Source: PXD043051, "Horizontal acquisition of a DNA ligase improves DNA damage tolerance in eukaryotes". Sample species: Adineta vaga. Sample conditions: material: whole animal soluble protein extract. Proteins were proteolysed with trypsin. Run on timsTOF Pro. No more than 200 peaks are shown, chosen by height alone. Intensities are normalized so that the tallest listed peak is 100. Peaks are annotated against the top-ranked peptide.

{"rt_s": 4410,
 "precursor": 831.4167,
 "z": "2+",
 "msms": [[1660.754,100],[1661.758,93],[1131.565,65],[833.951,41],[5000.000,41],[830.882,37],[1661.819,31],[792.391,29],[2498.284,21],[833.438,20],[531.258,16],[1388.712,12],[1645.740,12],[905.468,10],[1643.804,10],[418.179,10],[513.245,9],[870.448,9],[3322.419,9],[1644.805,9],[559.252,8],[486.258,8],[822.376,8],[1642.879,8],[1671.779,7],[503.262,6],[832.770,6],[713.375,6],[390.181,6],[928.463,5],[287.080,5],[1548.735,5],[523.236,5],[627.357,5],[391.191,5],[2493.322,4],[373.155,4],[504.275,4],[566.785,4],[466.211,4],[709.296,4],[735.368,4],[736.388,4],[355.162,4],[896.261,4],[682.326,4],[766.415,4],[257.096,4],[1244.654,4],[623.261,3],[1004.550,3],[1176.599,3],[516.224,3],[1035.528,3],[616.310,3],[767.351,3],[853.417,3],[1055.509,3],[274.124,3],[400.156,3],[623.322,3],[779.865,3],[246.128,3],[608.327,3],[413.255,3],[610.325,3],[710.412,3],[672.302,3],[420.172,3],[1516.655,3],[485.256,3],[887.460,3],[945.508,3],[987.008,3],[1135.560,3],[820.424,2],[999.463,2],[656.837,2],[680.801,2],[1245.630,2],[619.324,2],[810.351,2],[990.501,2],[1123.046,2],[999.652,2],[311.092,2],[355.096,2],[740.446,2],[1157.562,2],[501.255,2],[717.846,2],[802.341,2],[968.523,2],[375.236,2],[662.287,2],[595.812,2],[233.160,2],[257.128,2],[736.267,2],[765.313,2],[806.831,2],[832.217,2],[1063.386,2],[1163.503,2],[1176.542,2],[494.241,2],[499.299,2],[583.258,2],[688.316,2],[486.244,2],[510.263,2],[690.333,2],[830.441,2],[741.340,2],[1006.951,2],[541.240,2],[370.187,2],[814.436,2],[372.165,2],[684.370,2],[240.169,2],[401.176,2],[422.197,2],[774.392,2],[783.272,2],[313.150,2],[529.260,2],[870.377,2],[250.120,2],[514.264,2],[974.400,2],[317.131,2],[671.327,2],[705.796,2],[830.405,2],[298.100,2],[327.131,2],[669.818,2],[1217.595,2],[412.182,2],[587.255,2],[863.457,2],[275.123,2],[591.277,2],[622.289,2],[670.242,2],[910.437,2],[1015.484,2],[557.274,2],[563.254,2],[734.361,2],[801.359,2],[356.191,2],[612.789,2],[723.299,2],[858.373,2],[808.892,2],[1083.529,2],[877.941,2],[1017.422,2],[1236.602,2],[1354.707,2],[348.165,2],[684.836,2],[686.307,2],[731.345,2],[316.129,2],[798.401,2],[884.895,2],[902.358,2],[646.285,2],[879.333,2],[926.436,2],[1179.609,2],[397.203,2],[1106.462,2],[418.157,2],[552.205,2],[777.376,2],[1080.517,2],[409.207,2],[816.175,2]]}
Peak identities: 246.128 [a2]; 274.124 [b2]; 390.181 [a4]; 418.179 [b4]; 503.262 [a5]; 513.245 [b5-H2O]; 531.258 [b5]; 557.274 [y10-H2O^2]; 735.368 [y6]; 774.392 [y7-H2O]; 792.391 [y7]; 870.448 [b8]; 887.460 [y8-H2O]; 905.468 [y8]; 1131.565 [y10]; 1244.654 [y11]; 1388.712 [y13]; 1548.735 [y14]; 1661.819 [prec]
Top candidate: LC[Carbamidomethyl]GSLPELGSWSIDK
Certainty: 99%
Calculated mass: 1660.8131 Da | Precursor mass error: +3.5 ppm | Bonds covered: 7 of 14